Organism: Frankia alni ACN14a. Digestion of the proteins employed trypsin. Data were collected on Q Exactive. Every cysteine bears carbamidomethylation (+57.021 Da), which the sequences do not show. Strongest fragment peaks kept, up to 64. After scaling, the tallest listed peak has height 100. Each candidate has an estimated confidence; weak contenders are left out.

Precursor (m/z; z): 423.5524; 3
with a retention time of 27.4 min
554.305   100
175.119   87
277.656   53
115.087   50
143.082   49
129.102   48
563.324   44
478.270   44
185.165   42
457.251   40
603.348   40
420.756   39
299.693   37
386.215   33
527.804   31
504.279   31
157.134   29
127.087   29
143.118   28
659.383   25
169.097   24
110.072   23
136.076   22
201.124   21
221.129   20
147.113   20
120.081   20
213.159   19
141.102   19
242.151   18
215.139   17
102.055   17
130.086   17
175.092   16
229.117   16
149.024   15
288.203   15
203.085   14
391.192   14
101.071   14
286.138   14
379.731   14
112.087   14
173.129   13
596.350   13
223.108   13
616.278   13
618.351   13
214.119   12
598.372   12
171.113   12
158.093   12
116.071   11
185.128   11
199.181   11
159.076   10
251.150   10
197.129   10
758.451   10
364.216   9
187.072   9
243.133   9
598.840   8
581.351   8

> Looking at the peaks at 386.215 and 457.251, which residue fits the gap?
The distance between the peaks is 71.036, which fits the residue mass of alanine (A), 71.037.

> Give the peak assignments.
175.119 = y1 +R, 386.215 = y4 +GPG, 457.251 = y5 +A, 554.305 = y6 +P, 277.656 = y6^2, 203.085 = b2 +AM, 616.278 = b6, 158.093 = y1-NH3, 175.092 = a2, 101.071 = imm. Q, 102.055 = imm. E, 112.087 = imm. R-NH3

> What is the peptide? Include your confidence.
AMVEQGVPAGPGR 0.99